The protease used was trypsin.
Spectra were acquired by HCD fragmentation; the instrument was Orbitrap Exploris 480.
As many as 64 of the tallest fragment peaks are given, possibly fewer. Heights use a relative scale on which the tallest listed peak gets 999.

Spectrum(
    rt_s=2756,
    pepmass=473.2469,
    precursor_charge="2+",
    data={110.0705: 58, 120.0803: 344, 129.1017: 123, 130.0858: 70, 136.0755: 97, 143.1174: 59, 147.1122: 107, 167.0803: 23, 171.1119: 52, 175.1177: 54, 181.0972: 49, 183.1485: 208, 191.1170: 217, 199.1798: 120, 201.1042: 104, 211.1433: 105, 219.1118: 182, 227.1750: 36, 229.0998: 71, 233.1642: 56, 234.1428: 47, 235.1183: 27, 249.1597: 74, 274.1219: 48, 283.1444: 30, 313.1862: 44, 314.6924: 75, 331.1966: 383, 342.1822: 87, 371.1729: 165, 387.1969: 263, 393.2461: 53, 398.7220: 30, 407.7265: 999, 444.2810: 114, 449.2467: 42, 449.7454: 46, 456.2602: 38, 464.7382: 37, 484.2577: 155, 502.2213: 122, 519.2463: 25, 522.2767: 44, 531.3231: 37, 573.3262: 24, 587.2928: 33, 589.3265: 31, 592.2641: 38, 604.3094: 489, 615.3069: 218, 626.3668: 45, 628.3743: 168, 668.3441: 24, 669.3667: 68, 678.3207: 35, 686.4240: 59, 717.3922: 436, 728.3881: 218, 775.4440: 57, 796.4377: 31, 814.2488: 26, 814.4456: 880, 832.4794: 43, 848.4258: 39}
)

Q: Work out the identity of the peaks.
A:
ion	m/z
y1-H2O+	129.1017
y1-NH3+	130.0858
y1+	147.1122
int PI-CO	183.1485
a2+	201.1042
int PI	211.1433
b2+	229.0998
y2+	234.1428
int IC(cam)	274.1219
y3-H2O+	313.1862
y3+	331.1966
b3+	342.1822
int PIC(cam)	371.1729
y7-H2O++	398.7220
y7++	407.7265
y4+	444.2810
p-NH3++	464.7382
int PIC(cam)L	484.2577
y5+	604.3094
int PIC(cam)LPS	668.3441
y6+	717.3922
y7-H2O+	796.4377
y7+	814.4456

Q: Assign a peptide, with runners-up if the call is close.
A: {"MPIC(cam)LPSK": "99%"}

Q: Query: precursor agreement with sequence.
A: Theoretical m/z 473.2484; mass error -3.3 ppm.

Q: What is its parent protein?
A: Haptoglobin (HP, P00738), residues 263 to 270 (not unique: other genes encoding it, 1).